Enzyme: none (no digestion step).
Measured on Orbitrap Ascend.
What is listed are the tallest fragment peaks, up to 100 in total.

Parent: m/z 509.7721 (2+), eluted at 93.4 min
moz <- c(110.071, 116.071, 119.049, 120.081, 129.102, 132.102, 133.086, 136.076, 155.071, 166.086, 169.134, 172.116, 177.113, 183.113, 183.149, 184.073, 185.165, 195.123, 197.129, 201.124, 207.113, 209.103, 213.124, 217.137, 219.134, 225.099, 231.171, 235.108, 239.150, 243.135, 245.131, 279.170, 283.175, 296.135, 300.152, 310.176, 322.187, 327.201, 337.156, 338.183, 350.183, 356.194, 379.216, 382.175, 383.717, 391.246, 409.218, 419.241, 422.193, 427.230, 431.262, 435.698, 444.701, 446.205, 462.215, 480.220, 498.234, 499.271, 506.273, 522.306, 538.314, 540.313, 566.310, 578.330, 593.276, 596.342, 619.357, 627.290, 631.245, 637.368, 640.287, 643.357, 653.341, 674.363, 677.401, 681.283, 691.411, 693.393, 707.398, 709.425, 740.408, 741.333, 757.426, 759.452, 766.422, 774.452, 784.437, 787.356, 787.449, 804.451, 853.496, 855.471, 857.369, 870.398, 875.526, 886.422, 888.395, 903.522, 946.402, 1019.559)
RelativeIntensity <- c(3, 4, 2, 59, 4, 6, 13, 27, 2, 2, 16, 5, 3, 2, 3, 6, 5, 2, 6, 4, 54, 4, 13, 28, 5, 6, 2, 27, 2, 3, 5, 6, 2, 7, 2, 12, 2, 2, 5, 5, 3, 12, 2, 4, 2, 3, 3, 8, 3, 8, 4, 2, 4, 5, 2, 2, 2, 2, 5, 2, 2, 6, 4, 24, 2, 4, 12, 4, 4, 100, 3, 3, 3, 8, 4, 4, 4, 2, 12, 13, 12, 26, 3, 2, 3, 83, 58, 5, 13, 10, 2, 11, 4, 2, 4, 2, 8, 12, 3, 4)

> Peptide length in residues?
Residue count: 9.

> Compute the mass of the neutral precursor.
1017.530 Da, where the mass equals 2 times (m/z − 1.00728).

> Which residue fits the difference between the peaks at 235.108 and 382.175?
The spacing comes out at 147.067. That corresponds to phenylalanine (F), residue mass 147.068.

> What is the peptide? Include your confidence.
YAFPLAHSL (confidence 0.99)

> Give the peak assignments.
H immonium: 110.071
F immonium: 120.081
y1: 132.102
Y immonium: 136.076
y2-H2O: 201.124
a2: 207.113
int(AH): 209.103
y2: 219.134
b2: 235.108
int(FP): 245.131
int(LAH): 322.187
y3-H2O: 338.183
y3: 356.194
b3: 382.175
y7-H2O²⁺: 383.717
y4-H2O: 409.218
int(PLAH): 419.241
y4: 427.230
int(PLAHS): 506.273
y5-H2O: 522.306
y5: 540.313
y6-H2O: 619.357
y6: 637.368
y7-H2O: 766.422
y7: 784.437
y8: 855.471
Likely interfering peptide: SHAPSFNFL (2+), giving b2 225.099, y2 279.170, b3 296.135, b5 480.220, b6 627.290, b7 741.333, b8 888.395